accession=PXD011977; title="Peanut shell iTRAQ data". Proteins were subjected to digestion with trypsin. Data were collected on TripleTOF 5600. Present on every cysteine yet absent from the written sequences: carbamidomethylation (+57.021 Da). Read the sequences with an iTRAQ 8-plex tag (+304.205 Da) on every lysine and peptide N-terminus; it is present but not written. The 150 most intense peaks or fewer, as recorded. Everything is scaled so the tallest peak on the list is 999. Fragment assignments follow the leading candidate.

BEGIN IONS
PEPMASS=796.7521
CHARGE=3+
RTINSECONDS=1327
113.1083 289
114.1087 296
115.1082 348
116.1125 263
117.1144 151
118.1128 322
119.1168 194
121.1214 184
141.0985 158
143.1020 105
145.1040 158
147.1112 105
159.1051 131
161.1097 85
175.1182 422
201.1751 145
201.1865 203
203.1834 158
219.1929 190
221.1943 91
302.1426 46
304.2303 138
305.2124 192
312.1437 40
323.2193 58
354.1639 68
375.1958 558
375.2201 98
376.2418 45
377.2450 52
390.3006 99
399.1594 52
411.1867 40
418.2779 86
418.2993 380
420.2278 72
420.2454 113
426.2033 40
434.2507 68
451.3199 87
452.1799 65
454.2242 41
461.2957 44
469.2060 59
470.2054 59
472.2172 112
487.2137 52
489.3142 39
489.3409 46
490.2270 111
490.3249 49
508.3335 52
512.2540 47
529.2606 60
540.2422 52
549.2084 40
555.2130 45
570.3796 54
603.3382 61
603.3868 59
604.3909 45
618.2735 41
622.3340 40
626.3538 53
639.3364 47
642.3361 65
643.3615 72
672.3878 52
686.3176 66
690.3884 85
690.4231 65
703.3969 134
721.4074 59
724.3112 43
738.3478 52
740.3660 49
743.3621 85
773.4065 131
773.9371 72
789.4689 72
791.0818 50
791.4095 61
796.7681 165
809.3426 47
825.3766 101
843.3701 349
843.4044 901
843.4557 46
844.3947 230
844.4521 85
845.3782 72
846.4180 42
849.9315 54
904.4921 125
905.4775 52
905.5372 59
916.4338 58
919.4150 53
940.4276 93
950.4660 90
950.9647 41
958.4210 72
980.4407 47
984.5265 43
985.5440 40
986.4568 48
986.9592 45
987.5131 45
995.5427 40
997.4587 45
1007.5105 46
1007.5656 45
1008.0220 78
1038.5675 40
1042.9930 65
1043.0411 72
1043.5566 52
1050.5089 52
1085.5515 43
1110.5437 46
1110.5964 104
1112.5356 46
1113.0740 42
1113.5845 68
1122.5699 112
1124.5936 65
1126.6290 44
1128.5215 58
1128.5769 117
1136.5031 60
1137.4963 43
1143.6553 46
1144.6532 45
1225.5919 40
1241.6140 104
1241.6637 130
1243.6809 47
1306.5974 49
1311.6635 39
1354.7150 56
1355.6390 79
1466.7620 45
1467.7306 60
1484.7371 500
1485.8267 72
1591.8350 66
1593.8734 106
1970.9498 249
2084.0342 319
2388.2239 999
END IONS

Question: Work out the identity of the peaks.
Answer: tag reporter (113.11) | tag reporter (114.11) | tag reporter (115.11) | tag reporter (116.11) | tag reporter (117.11) | tag reporter (118.11) | tag reporter (119.12) | tag reporter (121.12) | y1+ (175.12) | tag ion (305.21) | y3+ (375.20) | a1+ (390.30) | b1+ (418.30) | internal-DPQQ (469.21) | y4-H2O+ (472.22) | b2+ (489.34) | y4+ (490.23) | internal-PQQDA (540.24) | b3+ (603.39) | b3+ isotope (604.39) | y5+ (618.27) | b4-H2O+ (672.39) | b5+ (789.47) | precursor-NH3+++ (791.08) | precursor-NH3+++ isotope (791.41) | y7-H2O+ (825.38) | y7+ (843.40) | y15++ (849.93) | b6+ (904.49) | y8-H2O+ (940.43) | y17++ (950.47) | y17++ isotope (950.96) | y8+ (958.42) | b16++ (1007.51) | b17++ (1043.04) | y13-NH3+ (1467.73) | y13+ (1484.74) | y18+ (1970.95) | precursor+ (2388.22)

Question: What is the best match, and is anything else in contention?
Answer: LANSVDIGSLRDPQQDAER, high